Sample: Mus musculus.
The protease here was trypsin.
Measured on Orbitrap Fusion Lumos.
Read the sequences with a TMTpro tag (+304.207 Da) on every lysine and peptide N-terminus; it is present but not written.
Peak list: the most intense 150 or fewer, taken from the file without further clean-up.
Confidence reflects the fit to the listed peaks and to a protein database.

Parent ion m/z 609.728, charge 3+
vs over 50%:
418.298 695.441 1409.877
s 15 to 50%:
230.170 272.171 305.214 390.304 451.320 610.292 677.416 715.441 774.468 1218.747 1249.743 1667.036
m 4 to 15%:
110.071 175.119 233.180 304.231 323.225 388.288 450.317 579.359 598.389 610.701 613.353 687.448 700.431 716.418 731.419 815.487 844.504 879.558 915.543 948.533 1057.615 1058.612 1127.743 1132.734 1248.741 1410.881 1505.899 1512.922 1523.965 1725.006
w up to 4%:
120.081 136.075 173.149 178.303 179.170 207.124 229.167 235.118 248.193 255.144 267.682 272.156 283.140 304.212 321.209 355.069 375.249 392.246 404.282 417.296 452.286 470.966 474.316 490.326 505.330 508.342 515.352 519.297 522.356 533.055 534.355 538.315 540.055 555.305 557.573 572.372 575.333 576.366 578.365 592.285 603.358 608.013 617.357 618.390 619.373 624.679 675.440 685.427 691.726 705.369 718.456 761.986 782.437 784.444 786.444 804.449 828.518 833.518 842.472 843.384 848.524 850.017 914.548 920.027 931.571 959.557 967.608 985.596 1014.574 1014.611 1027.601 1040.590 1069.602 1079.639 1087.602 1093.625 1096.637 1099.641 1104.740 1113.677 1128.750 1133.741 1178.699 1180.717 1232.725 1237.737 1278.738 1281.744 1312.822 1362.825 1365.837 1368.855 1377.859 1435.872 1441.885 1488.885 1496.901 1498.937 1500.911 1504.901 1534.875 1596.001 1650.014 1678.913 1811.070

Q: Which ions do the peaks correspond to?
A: {"120.081": "Imm-F", "283.140": "PGQ internal", "305.214": "cleaved tag", "390.304": "a1", "418.298": "b1", "451.320": "y1", "515.352": "b2", "572.372": "b3", "598.389": "y2", "618.390": "GQK internal", "695.441": "y3", "700.431": "b4", "715.441": "PGQK internal", "959.557": "PGQKPF internal", "1104.740": "a5", "1127.743": "y4", "1128.750": "y4 iso1", "1132.734": "b5", "1133.741": "b5 iso1", "1312.822": "y6", "1409.877": "y7", "1410.881": "y7 iso1"}

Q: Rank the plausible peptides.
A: LPGQKPFK
Posterior probability: 0.99

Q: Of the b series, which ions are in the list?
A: b1, b2, b3, b4 and b5.